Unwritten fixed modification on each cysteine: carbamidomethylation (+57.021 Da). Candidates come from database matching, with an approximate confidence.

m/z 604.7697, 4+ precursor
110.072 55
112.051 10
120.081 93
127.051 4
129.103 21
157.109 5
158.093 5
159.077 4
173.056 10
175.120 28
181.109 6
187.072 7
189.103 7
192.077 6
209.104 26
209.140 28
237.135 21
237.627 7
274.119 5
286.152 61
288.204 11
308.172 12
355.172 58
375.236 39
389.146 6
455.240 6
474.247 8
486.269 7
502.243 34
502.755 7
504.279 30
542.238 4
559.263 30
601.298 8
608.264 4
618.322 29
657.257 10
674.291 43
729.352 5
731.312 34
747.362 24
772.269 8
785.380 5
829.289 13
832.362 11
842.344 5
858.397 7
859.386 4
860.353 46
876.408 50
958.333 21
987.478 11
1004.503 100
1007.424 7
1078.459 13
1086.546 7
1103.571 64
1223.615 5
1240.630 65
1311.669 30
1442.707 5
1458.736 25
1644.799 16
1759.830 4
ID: RES(ph)FGDGEFAHVKEENESLR (99%)
Mods: phosphorylation on S3
Chemical formula: C99H151N30O39P
Theoretical neutral mass: 2415.0492 Da
Explained intensity: 92%
Cleavages seen: 16 of 19
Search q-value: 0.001
Source protein: C3H1-type domain-containing protein (A0A913WTR0)
Residues: 171-190
Precursor neutral mass: 2415.050 Da
Residues the ladder does not order: R1-E2, S3-G5
Matched peaks: 110.07 = immonium H, 120.08 = immonium F, 157.11 = y(1)-H2O, 158.09 = y(1)-NH3, 159.08 = int(GE-CO), 173.06 = int(GD), 175.12 = y(1), 181.11 = int(AH-CO), 187.07 = int(GE), 209.10 = int(AH), 209.14 = int(HV-CO), 237.14 = int(HV), 286.15 = b(2), 288.20 = y(2), 308.17 = int(AHV), 355.17 = b(3)-H3PO4, 375.24 = y(3), 455.24 = int(FAHV), 486.27 = y(4)-H2O, 502.24 = b(4)-H3PO4, 502.76 = y(8) 2+, 504.28 = y(4), 559.26 = b(5)-H3PO4, 601.30 = y(5)-NH3, 608.26 = b(11)-H3PO4 2+, 618.32 = y(5), 657.26 = b(11) 2+, 674.29 = b(6)-H3PO4, 729.35 = y(6)-H2O, 731.31 = b(7)-H3PO4, 747.36 = y(6), 772.27 = b(6), 829.29 = b(7), 858.40 = y(7)-H2O, 859.39 = y(7)-NH3, 860.35 = b(8)-H3PO4, 876.41 = y(7), 958.33 = b(8), 987.48 = y(8)-NH3, 1004.50 = y(8), 1007.42 = b(9)-H3PO4, 1078.46 = b(10)-H3PO4, 1086.55 = y(9)-NH3, 1103.57 = y(9), 1223.62 = y(10)-NH3, 1240.63 = y(10), 1311.67 = y(11), 1458.74 = y(12), 1644.80 = y(14), 1759.83 = y(15)

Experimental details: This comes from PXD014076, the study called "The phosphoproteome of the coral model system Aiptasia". organism=Exaiptasia diaphana. Sample details: material: whole anemones; extract: TiO2 phosphopeptide enrichment after high pH fractionation. Proteolytic enzyme: trypsin. Charge deconvolution was applied to those fragments whose charge was readable.